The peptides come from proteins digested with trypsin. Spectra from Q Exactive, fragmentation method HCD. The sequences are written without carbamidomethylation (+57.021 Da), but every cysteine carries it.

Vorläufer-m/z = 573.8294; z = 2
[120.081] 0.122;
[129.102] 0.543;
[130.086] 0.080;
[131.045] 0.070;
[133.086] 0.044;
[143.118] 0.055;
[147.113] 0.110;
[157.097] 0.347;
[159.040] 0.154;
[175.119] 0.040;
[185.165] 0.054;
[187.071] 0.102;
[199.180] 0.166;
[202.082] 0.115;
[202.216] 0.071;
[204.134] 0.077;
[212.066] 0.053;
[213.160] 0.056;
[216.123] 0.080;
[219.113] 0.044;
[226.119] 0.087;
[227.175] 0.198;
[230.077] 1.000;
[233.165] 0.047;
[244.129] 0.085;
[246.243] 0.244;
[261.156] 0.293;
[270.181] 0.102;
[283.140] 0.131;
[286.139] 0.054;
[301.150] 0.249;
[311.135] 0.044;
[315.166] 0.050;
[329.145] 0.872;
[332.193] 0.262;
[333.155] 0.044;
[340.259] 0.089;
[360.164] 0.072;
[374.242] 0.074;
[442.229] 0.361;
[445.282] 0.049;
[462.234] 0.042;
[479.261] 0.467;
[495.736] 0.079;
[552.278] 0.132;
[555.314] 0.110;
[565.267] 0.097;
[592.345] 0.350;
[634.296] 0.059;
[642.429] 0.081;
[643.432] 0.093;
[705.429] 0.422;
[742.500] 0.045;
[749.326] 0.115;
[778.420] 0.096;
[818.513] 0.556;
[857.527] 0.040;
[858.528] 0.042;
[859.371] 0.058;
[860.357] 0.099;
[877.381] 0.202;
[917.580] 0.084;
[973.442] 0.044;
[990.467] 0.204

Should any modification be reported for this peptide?
Yes: carbamylation on the N-terminus.

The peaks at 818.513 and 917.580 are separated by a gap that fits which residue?
Gap 99.067: valine (V), residue mass 99.068.

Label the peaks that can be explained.
y1 +K at 147.113 | y2 +N at 261.156 | y3 +A at 332.193 | y4 +F at 479.261 | y5 +L at 592.345 | y6 +L at 705.429 | y7 +L at 818.513 | y8 +V at 917.580 | b1 +[Carbamyl]-D at 159.040 | b2 +A at 230.077 | b3 +V at 329.145 | b4 +L at 442.229 | b5 +L at 555.314 | y1-H2O at 129.102 | y1-NH3 at 130.086 | y2-NH3 at 244.129 | y3-NH3 at 315.166 | y4-NH3 at 462.234 | b2-H2O at 212.066 | b3-H2O at 311.135 | a1 at 131.045 | a2 at 202.082 | a3 at 301.150 | internal VL-CO at 185.165 | internal LL-CO at 199.180 | internal VL at 213.160 | internal FA at 219.113 | internal LL at 227.175 | internal FAN at 333.155 | internal LLL at 340.259 | internal LLF at 374.242 | internal LLFA at 445.282 | imm F at 120.081

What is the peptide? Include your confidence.
1. [Carbamyl]-DAVLLLFANK | 90%

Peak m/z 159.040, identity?
The peak at m/z 159.040 is b1: the first residue (D), charge 1+.

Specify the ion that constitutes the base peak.
The signal at m/z 230.077 is annotated b2: the first 2 residues (DA), charge 1+.

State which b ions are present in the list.
b1, b2, b3, b4 and b5.